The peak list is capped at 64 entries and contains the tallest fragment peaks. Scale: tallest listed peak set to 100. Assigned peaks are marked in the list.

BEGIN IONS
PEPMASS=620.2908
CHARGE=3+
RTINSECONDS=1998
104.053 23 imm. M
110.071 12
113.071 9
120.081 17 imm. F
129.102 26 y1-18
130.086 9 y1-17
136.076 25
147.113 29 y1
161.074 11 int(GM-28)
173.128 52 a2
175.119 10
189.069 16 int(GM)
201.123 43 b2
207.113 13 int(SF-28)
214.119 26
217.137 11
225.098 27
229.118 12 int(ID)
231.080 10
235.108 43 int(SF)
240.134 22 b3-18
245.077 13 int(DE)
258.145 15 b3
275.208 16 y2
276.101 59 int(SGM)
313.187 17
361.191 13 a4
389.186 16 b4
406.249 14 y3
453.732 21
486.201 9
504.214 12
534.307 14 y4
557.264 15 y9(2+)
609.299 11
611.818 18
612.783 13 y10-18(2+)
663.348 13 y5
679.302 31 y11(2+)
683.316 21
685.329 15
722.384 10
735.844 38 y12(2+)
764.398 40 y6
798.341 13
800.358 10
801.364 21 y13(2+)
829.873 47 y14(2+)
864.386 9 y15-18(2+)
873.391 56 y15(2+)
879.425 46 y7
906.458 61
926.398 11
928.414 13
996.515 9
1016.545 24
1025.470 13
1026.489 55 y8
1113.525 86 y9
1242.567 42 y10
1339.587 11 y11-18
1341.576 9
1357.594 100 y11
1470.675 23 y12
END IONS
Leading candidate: ISGMIDESFDTEQMKK
Posterior probability: 0.99
Modified residues: none
Molecular formula: C78H127N19O29S2
Precursor error: +0.9 ppm
Explained intensity: 72%
Order taken from the database: none

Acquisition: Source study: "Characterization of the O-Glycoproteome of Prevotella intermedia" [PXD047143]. The sample comes from Prevotella intermedia ATCC 25611 = DSM 20706. Conditions of this sample: strain: ATCC 25611. Digested with trypsin. Acquisition was done on Orbitrap Fusion Lumos.